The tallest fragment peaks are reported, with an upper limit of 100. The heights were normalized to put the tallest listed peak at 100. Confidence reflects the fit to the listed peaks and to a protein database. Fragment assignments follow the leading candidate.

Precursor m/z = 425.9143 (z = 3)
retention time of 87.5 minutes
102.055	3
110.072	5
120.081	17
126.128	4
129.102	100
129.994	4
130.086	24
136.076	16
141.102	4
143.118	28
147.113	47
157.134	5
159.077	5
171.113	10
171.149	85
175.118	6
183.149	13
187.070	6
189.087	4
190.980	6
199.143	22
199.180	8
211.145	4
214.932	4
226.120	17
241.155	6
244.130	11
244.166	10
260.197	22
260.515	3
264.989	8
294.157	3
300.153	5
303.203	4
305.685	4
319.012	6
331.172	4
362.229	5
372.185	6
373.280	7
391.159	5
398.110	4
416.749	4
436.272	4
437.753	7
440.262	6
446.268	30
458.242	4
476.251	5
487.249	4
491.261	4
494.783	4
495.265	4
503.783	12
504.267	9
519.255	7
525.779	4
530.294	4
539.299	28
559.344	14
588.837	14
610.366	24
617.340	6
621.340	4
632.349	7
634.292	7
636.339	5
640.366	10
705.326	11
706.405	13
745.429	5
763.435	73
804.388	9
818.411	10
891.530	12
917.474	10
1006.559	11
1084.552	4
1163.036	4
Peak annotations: imm(E) = 102.055, imm(F) = 120.081, y1-H2O = 129.102, y1-NH3 = 130.086, int(VA-CO) = 143.118, y1 = 147.113, int(AD-CO) = 159.077, int(VA) = 171.113, a2 = 171.149, int(AD) = 187.070, b2 = 199.143, int(DK) = 244.130, y2 = 260.197, int(GEI) = 300.153, int(ADKG) = 372.185, y3 = 373.280, int(GFGE) = 391.159, y8-NH3^2 = 437.753, y8^2 = 446.268, y9-NH3^2 = 495.265, y9^2 = 503.783, y10-H2O^2 = 530.294, y10^2 = 539.299, y5 = 559.344, y11^2 = 588.837, y7-H2O = 745.429, y7 = 763.435, y8 = 891.530, y9 = 1006.559
Best candidate: VVADKGFGEILK
P(correct): 0.99
Runners-up: none in contention
Modifications: none
Chemical formula: C59H98N14O17
Share of listed intensity explained: 65%
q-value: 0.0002
Neutral mass: 1274.721 Da
Residues the ladder does not order: G6-F7, G8-E9

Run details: Source species: Saccharomyces cerevisiae. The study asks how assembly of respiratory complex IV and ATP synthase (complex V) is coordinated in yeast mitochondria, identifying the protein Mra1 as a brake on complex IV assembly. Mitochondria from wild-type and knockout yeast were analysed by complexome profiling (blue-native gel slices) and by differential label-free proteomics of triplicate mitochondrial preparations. Sample conditions: material: mitochondria. Proteins were subjected to digestion with trypsin. Which instrument? Orbitrap Exploris 480.